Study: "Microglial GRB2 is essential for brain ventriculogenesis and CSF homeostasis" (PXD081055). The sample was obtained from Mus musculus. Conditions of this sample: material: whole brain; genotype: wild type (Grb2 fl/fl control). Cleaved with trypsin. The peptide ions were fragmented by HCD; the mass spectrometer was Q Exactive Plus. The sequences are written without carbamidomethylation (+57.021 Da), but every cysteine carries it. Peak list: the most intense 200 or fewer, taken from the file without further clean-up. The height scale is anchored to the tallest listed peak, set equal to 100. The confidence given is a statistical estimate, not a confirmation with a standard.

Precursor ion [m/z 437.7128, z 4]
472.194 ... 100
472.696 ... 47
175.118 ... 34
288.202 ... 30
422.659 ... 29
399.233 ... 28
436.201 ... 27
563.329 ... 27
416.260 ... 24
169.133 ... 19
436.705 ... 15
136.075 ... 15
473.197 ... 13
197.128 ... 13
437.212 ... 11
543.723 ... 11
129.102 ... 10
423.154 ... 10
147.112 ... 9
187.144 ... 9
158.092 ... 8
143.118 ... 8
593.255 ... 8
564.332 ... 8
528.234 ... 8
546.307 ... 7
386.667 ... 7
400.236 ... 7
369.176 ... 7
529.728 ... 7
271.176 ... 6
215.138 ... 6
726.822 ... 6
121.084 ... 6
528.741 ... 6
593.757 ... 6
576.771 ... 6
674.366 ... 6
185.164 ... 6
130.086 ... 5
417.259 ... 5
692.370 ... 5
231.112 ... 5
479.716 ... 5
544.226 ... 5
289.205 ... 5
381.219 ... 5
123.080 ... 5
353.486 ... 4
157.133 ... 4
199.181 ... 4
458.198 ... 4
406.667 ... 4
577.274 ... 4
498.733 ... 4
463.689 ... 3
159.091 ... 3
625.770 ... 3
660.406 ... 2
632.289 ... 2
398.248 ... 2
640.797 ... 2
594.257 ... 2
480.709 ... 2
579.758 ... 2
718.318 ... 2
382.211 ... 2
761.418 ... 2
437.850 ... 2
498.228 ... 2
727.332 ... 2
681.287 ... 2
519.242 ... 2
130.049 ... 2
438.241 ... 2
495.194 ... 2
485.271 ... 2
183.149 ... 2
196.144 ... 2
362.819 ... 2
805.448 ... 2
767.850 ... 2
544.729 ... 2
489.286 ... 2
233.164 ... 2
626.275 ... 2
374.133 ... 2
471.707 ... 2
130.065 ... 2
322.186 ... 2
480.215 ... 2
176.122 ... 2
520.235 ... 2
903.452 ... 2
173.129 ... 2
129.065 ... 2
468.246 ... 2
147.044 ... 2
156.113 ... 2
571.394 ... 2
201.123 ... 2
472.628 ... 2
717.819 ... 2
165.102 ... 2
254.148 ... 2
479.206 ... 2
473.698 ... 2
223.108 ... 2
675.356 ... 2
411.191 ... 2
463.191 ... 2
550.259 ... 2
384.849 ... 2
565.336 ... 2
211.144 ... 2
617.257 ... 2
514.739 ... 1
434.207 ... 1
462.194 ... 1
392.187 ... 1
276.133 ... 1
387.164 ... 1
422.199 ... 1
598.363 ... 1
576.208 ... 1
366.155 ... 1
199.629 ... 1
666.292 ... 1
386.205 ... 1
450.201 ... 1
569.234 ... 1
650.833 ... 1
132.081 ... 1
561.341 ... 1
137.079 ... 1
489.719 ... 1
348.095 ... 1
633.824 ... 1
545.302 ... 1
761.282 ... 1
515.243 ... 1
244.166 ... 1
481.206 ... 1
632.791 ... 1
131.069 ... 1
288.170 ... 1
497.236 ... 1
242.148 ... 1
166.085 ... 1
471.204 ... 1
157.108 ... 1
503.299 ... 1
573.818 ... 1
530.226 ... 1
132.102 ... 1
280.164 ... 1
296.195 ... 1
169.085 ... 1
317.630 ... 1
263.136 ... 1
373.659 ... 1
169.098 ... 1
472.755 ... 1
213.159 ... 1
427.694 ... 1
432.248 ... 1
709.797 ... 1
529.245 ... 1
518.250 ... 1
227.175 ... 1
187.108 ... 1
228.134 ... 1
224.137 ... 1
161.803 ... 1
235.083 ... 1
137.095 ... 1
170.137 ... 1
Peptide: VPVGDQPPDIEFQIR plus a calcium ion in place of two protons (+37.947 Da), site not determined (prob. 0.90)
From protein: Dynamin-1 (Dnm1, P39053)
Protein positions: 143-157
Measured neutral mass: 1746.822 Da
Labelled peaks: 157.108 y1-H2O+ | 158.092 y1-NH3+ | 169.133 a2+ | 170.137 a2+ iso1 | 175.118 y1+ | 176.122 y1+ iso1 | 197.128 b2+ | 254.148 int(PVG) | 271.176 y2-NH3+ | 288.202 y2+ | 289.205 y2+ iso1 | 296.195 b3+ | 369.176 int(PVGD) | 398.248 y3-H2O+ | 399.233 y3-NH3+ | 400.236 y3-NH3+ iso1 | 416.260 y3+ | 468.246 b5+ | 471.204 y7-NH3++ | 479.716 y7++ | 480.215 y7++ iso1 | 497.236 int(PVGDQ) | 519.242 y8-H2O++ | 546.307 y4-NH3+ | 563.329 y4+ | 564.332 y4+ iso1 | 565.336 y4+ iso2 | 576.771 y9++ | 577.274 y9++ iso1 | 632.289 y10-NH3++ | 632.791 y10-NH3++ iso1 | 640.797 y10++ | 674.366 y5-H2O+ | 692.370 y5+ | 717.819 y12-H2O++ | 718.318 y12-H2O++ iso1 | 726.822 y12++ | 767.850 y13-NH3++ | 805.448 y6+